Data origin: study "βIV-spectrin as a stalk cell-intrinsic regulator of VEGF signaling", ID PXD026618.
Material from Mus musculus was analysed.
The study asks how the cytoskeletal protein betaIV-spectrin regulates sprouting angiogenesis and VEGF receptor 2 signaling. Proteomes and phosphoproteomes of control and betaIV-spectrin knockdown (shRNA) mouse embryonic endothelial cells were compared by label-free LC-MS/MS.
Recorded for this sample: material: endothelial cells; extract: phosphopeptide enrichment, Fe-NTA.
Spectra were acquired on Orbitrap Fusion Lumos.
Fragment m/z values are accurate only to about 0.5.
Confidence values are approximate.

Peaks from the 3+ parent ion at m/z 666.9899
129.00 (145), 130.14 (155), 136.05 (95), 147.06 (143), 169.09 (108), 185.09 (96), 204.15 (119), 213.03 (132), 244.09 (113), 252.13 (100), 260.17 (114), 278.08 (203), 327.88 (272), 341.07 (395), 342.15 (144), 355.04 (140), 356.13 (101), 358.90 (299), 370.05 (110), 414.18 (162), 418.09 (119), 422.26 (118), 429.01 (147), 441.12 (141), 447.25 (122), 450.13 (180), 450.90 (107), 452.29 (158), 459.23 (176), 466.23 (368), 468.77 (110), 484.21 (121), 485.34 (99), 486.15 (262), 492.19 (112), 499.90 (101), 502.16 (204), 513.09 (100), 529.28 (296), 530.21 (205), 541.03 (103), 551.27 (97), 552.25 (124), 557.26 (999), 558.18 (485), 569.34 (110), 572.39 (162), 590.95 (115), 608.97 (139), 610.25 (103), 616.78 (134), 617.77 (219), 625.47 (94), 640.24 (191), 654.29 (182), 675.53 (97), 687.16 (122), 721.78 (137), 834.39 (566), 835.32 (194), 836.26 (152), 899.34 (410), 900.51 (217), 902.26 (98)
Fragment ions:
ion	m/z
y(1) +K	147.06
y(2) +L	260.17
y(4) +AQ	459.23
y(5) +L	572.39
y(8) +PDD	899.34
b(4)	486.15
b(5) +A	557.26
b(6) +P	654.29
b(8)-H3PO4	834.39
b(9)-H3PO4^2	466.23
a(1) or y(1)-H2O	129.00
y(13)^2 or b(14)-H3PO4^2	721.78
b(5)+i	558.18
b(8)-H3PO4+i	835.32
y(8)+i	900.51
Proposed sequence: REEAAPPT(ph)PAPDDLAQLK [99%]
Formula: C83H136N23O32P
Share of listed intensity explained: 39%
Bond coverage: 8 of 17
Protein: Protein LYRIC (Mtdh, Q80WJ7)
Position in protein: 89-106
Species: Mus musculus